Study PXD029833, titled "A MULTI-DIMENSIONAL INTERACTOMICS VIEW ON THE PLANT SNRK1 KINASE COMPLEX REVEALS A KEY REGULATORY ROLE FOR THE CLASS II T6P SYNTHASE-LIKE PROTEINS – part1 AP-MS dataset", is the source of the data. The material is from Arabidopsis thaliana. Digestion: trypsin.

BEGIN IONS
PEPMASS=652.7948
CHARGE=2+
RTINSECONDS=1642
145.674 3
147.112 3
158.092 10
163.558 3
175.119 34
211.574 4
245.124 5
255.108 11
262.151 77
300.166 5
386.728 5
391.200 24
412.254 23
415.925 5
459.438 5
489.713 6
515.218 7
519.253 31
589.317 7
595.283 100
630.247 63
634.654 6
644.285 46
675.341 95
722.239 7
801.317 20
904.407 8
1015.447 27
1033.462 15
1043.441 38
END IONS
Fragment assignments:
175.12	y1 +R
262.15	y2 +S
391.20	y3 +E
675.34	y6 +GNL
904.41	y8 +ND
1033.46	y9 +E
595.28	y10^2+ +R
515.22	b4
630.25	b5 +D
801.32	b7 +GN
1043.44	b9 +LE
158.09	y1-NH3
245.12	y2-NH3
1015.45	y9-H2O
255.11	b2-NH3
644.29	precursor-NH3^2+
Match: DRENDGNLESR
Assignment confidence: confident
PTMs: none
Theoretical neutral mass: 1303.5753 Da
Precursor error: -0.2 ppm
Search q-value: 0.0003
Precursor neutral mass: 1303.575 Da
Order not fixed by the main ion series: G6-N7